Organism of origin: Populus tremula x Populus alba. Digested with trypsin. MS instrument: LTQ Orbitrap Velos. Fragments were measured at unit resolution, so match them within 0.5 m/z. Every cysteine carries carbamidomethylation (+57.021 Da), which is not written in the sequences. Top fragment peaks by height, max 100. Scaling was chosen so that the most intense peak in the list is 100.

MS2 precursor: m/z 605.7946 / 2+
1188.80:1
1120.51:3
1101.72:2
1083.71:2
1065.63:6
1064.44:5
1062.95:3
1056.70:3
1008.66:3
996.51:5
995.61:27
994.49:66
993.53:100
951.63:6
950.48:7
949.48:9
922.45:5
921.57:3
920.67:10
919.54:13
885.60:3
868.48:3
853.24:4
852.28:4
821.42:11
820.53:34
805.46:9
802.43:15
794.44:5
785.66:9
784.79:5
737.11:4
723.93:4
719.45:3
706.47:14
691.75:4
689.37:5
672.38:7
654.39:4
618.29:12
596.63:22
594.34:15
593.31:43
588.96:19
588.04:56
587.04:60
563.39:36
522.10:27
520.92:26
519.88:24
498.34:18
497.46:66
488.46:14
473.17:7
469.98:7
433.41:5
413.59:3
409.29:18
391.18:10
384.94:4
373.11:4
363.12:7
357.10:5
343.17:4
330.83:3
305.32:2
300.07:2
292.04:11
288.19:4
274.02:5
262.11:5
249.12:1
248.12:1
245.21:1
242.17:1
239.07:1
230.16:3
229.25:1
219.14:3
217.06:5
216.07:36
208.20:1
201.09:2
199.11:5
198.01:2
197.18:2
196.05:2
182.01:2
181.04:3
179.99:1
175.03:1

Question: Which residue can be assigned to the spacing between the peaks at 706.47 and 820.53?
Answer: The separation is 114.06, consistent with asparagine (N) at residue mass 114.04.

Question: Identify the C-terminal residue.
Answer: K, that is, lysine.

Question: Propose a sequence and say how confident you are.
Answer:
  SGM[Oxidation]VNLALM[Oxidation]DK (near certain)

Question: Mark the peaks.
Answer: y2 at 262.11 | y3 at 409.29 | y4 at 522.10 | y5 at 593.31 | y6 at 706.47 | y7 at 820.53 | y8 at 919.54 | b3 at 292.04 | b4 at 391.18 | b6 at 618.29 | b8 at 802.43 | b9 at 949.48 | b10 at 1064.44 | b3-18 at 274.02 | b4-18 at 373.11 | b7-17 at 672.38 | a4 at 363.12 | parent-18^2 at 596.63 | y5 13C at 594.34 | y7 13C at 821.42

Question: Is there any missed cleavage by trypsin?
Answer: The peptide contains none.

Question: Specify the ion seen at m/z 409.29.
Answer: m/z 409.29 is identified as y3, representing the last 3 residues (MDK), charge 1+.